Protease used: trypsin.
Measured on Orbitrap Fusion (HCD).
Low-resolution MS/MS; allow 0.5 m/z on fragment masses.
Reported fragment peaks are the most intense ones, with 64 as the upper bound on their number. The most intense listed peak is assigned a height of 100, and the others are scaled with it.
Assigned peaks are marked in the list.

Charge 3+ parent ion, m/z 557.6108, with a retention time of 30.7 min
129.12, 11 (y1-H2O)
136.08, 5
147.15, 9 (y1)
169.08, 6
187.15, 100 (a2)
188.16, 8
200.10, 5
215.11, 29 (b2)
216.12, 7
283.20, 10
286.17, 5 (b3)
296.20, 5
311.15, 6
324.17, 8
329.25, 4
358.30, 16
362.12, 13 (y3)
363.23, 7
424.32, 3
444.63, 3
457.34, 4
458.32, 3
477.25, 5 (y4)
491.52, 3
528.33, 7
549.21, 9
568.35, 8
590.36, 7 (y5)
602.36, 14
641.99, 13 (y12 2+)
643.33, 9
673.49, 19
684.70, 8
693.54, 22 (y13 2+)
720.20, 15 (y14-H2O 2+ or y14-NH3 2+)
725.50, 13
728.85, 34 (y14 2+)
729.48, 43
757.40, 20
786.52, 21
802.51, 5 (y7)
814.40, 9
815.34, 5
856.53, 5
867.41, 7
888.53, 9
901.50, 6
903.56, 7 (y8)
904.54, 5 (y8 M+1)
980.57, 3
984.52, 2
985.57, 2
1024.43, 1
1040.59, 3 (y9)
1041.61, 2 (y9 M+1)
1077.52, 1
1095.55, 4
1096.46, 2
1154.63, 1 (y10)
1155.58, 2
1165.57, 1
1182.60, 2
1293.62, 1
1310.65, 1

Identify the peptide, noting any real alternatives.
DVACGANHTLVLDSQK (99%)

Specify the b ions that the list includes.
b2 and b3.

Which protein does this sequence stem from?
Protein RCC2 (Rcc2, Q8BK67), residues 332 to 347.

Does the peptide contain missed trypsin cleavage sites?
Zero missed sites.